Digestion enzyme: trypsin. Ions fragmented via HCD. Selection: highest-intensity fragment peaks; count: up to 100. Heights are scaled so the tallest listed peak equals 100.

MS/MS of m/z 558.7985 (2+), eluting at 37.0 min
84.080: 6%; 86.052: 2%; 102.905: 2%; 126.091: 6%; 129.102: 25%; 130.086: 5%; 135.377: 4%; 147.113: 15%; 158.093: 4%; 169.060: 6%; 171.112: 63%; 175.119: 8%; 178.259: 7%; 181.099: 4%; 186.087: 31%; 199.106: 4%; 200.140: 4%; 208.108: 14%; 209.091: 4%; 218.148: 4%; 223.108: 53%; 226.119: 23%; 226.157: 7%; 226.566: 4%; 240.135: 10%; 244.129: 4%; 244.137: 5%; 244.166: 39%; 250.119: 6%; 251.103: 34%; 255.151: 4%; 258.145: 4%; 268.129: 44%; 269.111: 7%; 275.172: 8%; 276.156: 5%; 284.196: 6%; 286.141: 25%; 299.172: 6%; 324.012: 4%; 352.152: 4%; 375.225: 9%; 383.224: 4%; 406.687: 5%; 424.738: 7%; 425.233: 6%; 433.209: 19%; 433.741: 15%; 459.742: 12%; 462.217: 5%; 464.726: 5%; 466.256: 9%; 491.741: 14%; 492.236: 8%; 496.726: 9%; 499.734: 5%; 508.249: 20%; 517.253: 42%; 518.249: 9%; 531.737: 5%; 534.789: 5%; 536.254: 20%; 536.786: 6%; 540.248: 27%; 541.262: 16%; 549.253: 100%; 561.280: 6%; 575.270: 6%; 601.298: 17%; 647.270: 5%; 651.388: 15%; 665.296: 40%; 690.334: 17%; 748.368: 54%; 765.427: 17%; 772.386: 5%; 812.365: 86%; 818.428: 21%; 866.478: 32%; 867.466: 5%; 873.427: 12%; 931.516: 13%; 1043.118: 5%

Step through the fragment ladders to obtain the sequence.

Precursor (2+) at m/z 558.7985: neutral mass 1115.582 Da.

y series, C-terminal residue first, counted from water plus a proton (19.018):
y1 147.113: +128.095 = K
y2 244.166: +97.053 = P
y ion 561.280: +317.114 = possibly M + W
y ion 690.334: +129.054 = E
y ion 818.428: +128.094 = K
y ion 931.516: +113.088 = L/I
Step from the final y ion to the whole peptide (MH+): 185.07 = possibly A + N, or G + Q

b ions in order from the N-terminus, measured from a proton (1.007):
b2 186.087: +185.080 = possibly A + N, or G + Q
b3 299.172: +113.085 = L/I
b ion 772.386: +473.214 = a stretch that the mass alone does not identify
b ion 873.427: +101.041 = T
From the last b ion to the whole peptide (MH+, less water): 225.15 = possibly K + P

The complement of y 561.280 lies 216.07 from b 772.386: possibly D + T, or E + S

The steps fix [gap 185.080]LKE[gap 216.07]TPK, where a mass stands for residues that they leave open. Any L could be I.

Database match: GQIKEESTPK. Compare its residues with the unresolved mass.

Gap 185.080 -> GQ (185.080)
Gap 216.07 -> ES (216.075)
The peptide's calculated mass is 1115.582 Da.

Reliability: confident
Fragment annotation: {"147.113": "y1", "244.166": "y2", "561.280": "y5", "690.334": "y6", "818.428": "y7", "931.516": "y8", "466.256": "y8^2", "186.087": "b2", "299.172": "b3", "772.386": "b7", "873.427": "b8", "129.102": "y1-H2O", "130.086": "y1-NH3", "226.157": "y2-H2O", "169.060": "b2-NH3", "158.093": "a2", "84.080": "immonium K-NH3"}